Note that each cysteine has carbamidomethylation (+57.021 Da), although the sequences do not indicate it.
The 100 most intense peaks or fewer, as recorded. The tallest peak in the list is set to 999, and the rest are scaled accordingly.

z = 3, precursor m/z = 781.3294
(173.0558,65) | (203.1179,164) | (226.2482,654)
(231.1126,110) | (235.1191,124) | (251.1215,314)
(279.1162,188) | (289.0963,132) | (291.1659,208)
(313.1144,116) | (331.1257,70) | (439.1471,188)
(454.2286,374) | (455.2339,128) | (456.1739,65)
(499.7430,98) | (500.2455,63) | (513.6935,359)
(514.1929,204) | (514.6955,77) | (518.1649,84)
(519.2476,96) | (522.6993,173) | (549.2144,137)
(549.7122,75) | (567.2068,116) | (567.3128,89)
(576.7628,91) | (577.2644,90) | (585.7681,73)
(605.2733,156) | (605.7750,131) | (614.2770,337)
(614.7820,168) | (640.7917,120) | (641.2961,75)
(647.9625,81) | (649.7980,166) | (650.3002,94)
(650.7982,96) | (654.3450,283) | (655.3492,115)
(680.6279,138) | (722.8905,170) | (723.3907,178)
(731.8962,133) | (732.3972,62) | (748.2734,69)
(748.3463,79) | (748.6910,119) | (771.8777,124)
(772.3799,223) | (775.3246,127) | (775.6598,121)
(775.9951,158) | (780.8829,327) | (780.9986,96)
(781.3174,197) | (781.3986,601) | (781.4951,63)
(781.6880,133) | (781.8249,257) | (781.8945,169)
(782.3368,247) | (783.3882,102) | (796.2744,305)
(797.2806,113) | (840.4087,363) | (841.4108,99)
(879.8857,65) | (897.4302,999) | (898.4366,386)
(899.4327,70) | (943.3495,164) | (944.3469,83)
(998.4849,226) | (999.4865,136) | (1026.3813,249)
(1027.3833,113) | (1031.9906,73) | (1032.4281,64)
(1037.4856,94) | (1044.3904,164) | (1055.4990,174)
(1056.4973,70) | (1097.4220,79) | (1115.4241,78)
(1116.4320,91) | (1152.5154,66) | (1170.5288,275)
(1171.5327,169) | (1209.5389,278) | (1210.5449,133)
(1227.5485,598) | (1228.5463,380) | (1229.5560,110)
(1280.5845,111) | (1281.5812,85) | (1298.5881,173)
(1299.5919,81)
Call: FMCQGGDFTAGN(deam)GTGGESIYGSK
Match probability: 0.99
PTMs: deamidation on N12; Chemical formula: C98H144N26O37S2; Precursor error: +1.6 ppm; Bonds covered: 17 of 22
Annotated peaks: 897.4302 is y9 | 1227.5485 is y13 | 898.4366 is y9 iso1 | 1228.5463 is y13 iso1 | 454.2286 is y4 | 840.4087 is y8 | 614.2770 is y13++ | 251.1215 is a2 | 796.2744 is b7 | 654.3450 is y6 | 1209.5389 is y13-H2O | 1170.5288 is y12 | 1026.3813 is b9-H2O | 998.4849 is y10 | 291.1659 is y3 | 279.1162 is b2 | 439.1471 is b3 | 1055.4990 is y11 | 1298.5881 is y14 | 1171.5327 is y12 iso1 | 614.7820 is y13++ iso1 | 649.7980 is y14++ | 1044.3904 is b9 | 943.3495 is b8 | 775.9951 is precursor-H2O+++ iso2 | 605.2733 is y13-H2O++ | 999.4865 is y10 iso1 | 1210.5449 is y13-H2O iso1 | 289.0963 is internal CQ | 605.7750 is y13-H2O++ iso1 | 455.2339 is y4 iso1 | 775.3246 is precursor-H2O+++ | 775.6598 is precursor-H2O+++ iso1 | 640.7917 is y14-H2O++ | 567.2068 is b4 | 655.3492 is y6 iso1 | 797.2806 is b7 iso1 | 1027.3833 is b9-H2O iso1 | 1280.5845 is y14-H2O | 1229.5560 is y13 iso2 | 783.3882 is y7 | 841.4108 is y8 iso1 | 499.7430 is y10++ | 519.2476 is y11-H2O++ | 650.7982 is y14++ iso2 | 1037.4856 is y11-H2O | 650.3002 is y14++ iso1 | 1116.4320 is b10 iso1 | 576.7628 is y12-H2O++ | 577.2644 is y12-H2O++ iso1 | 567.3128 is y5 | 1281.5812 is y14-H2O iso1 | 944.3469 is b8 iso1 | 1299.5919 is y14 iso1 | 1097.4220 is b10-H2O | 1115.4241 is b10 | 641.2961 is y14-H2O++ iso1 | 585.7681 is y12++ | 899.4327 is y9 iso2 | 331.1257 is internal GN(deam)GT | 1056.4973 is y11 iso1 | 1152.5154 is y12-H2O | 173.0558 is internal GD | 1032.4281 is y21++ | 500.2455 is y10++ iso1

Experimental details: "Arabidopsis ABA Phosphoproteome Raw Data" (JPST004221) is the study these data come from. The sample material stems from Arabidopsis thaliana. Phosphopeptides enriched by HAMMOC (hydroxy acid-modified metal oxide chromatography); label-free quantification by data-dependent acquisition on a Q Exactive. The sample: strain: Col-0; genotype: wild type; material: root; treatment: abscisic acid (ABA); dose: 50 µM; time: 0 min; extract: phosphopeptide enrichment (HAMMOC). The proteins underwent trypsin digestion. MS/MS on Q Exactive, fragmentation by HCD.